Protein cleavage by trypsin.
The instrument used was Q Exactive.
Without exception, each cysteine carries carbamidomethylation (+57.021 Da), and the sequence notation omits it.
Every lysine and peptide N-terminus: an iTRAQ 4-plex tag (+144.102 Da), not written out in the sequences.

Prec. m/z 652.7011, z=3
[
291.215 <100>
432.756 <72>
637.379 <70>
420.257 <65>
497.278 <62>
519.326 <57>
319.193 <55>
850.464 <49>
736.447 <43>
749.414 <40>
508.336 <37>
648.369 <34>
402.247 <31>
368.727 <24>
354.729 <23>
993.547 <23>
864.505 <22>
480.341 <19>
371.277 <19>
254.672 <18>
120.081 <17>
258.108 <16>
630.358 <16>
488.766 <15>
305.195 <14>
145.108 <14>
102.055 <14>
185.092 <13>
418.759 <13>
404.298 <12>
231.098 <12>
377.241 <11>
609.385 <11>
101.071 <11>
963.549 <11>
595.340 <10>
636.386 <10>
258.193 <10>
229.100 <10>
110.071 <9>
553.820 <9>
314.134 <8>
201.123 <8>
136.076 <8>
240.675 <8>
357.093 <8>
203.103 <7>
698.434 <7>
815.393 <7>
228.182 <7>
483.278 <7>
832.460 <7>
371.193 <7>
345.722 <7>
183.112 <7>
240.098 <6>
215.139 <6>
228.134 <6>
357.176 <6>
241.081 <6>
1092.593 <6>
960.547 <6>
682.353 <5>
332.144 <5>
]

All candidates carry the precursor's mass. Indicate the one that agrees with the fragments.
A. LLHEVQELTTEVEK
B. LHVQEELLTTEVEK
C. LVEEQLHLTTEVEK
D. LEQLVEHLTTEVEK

A fits best. Series b and y, matched ions: 21 for A, 11 for B, 11 for C and 11 for D.

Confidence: 99%
Ion assignments: 291.215 = y1 | 432.756 = b6 2+ | 637.379 = b4 | 420.257 = y2 | 497.278 = b7 2+ | 519.326 = y3 | 319.193 = b4 2+ | 850.464 = y6 | 736.447 = b5 | 749.414 = y5 | 508.336 = b3 | 648.369 = y4 | 402.247 = y2-H2O | 368.727 = b5 2+ | 993.547 = b7 | 864.505 = b6 | 480.341 = a3 | 371.277 = b2 | 254.672 = b3 2+ | 258.108 = QE internal | 630.358 = y4-H2O | 488.766 = b7-NH3 2+ | 145.108 = cleaved tag | 102.055 = Imm-E | 185.092 = TT-H2O internal | 231.098 = TE internal | 609.385 = a4 | 101.071 = Imm-Q | 963.549 = y7 | 595.340 = b9-H2O 2+ | 258.193 = b1 | 110.071 = Imm-H | 553.820 = b8 2+ | 314.134 = TTE-H2O internal | 203.103 = TT internal | 832.460 = y6-H2O | 371.193 = QEL internal | 240.098 = QE-H2O internal | 215.139 = LT internal | 228.134 = VQ internal | 357.176 = EVQ internal | 1092.593 = y8 | 332.144 = TTE internal